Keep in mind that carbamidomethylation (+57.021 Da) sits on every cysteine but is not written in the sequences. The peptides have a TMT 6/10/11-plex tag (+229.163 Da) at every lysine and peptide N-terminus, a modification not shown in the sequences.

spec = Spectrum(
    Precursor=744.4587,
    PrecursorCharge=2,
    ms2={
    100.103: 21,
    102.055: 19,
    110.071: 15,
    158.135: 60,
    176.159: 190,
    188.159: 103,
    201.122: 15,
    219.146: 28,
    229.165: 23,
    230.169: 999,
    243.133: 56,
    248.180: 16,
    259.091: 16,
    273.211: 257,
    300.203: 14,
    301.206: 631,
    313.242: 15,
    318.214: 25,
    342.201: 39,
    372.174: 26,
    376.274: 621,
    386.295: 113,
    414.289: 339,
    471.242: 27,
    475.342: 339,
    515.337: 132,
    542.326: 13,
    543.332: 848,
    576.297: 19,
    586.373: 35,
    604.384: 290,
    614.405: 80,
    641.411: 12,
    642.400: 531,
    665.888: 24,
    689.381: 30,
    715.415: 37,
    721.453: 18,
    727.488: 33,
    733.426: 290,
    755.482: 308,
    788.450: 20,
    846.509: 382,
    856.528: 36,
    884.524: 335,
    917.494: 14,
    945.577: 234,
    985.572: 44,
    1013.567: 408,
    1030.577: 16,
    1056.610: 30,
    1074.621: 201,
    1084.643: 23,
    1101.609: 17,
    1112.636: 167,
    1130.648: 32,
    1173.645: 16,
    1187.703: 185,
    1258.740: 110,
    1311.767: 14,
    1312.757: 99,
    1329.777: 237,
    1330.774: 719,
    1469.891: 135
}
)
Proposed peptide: ALEVLEEVK
Certainty: high, 99%
Modifications: only the fixed ones; Molecular formula: C62[13C]8H120N12[15N]2O20; Share of listed intensity explained: 80%; Backbone bonds with an ion: 8 of 8; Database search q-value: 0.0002; From protein: Uncharacterized protein (NEMVEDRAFT_v1g160314, A7RLY5); Species: Nematostella vectensis; Neutral mass: 1486.903 Da; Residues the ladder does not order: none
Annotation:
mz,ion
102.055,imm E
230.169,tag ion
243.133,internal LE
259.091,internal EE
273.211,a_1
301.206,b_1
342.201,internal LEV
372.174,internal LEE
376.274,y_1
386.295,a_2
414.289,b_2
471.242,internal EVLE
475.342,y_2
515.337,a_3
543.332,b_3
586.373,y_3-H2O
604.384,y_3
614.405,a_4
642.400,b_4
715.415,y_4-H2O
727.488,a_5
733.426,y_4
755.482,b_5
846.509,y_5
856.528,a_6
884.524,b_6
945.577,y_6
985.572,a_7
1013.567,b_7
1056.610,y_7-H2O
1074.621,y_7
1084.643,a_8
1112.636,b_8
1187.703,y_8

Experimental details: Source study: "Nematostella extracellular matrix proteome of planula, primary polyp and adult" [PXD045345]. The sample was prepared from Nematostella vectensis. Digestion was done with trypsin. Mass spectrometer used: Q Exactive.